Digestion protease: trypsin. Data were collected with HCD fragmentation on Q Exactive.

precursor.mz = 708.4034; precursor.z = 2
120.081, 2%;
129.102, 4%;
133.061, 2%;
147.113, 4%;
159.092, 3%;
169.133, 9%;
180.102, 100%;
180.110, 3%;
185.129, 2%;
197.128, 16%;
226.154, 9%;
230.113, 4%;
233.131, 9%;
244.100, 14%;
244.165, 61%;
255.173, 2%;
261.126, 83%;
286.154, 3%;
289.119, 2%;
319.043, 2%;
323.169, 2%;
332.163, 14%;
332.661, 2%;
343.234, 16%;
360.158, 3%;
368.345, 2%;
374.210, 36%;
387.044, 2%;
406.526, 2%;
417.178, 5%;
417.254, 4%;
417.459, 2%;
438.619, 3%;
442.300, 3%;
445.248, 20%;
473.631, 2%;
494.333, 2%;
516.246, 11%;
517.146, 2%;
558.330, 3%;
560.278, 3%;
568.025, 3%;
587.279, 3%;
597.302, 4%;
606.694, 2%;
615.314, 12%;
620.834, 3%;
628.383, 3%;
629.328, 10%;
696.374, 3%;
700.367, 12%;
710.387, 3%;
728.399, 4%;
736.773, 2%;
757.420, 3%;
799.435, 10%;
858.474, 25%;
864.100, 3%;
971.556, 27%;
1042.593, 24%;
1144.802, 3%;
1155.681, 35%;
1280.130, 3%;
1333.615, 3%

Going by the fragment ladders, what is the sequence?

At charge 2+, a precursor m/z of 708.4034 gives a neutral mass of 1414.792 Da.

Reading from the C-terminal end, the y series starts at water plus a proton (19.018):
y1 147.113: +128.095 = K
y2 244.165: +97.052 = P
y3 343.234: +99.069 = V
y4 442.300: +99.066 = V
y5 628.383: +186.083 = W
y6 757.420: +129.037 = E
y7 858.474: +101.054 = T
y8 971.556: +113.082 = L/I
y9 1042.593: +71.037 = A
y10 1155.681: +113.088 = L/I
Delta mass, final y ion to intact peptide (MH+): 260.12 = tentatively L/I + M(+15.99), or P + Y, order unknown

In the b series, reading runs from the N-terminus and begins at a proton (1.007):
b2 261.126: +260.119 = tentatively L/I + M(+15.99), or P + Y, order unknown
b3 374.210: +113.084 = L/I
b4 445.248: +71.038 = A
b5 558.330: +113.082 = L/I

Together the steps give <gap 260.119>LALTEWVVPK, with each open stretch written as its mass. Any L could be I.

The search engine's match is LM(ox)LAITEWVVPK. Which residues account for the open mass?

260.119 = LM(ox) (calculated 260.119)
The whole peptide comes to 1414.789 Da, against 1414.792 measured.

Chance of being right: 99%
Explained peaks:
y1-H2O	129.102
y1	147.113
Imm-W	159.092
int LA	185.129
b2-CH4SO	197.128
y2-H2O	226.154
a2	233.131
y2	244.165
b2	261.126
int WV	286.154
int M(ox)LA	332.163
y3	343.234
b3	374.210
int TEW	417.178
a4	417.254
y4	442.300
b4	445.248
b5-CH4SO	494.333
int TEWV	516.246
b5	558.330
y5	628.383
y6	757.420
y7	858.474
y8	971.556
y9	1042.593
y10	1155.681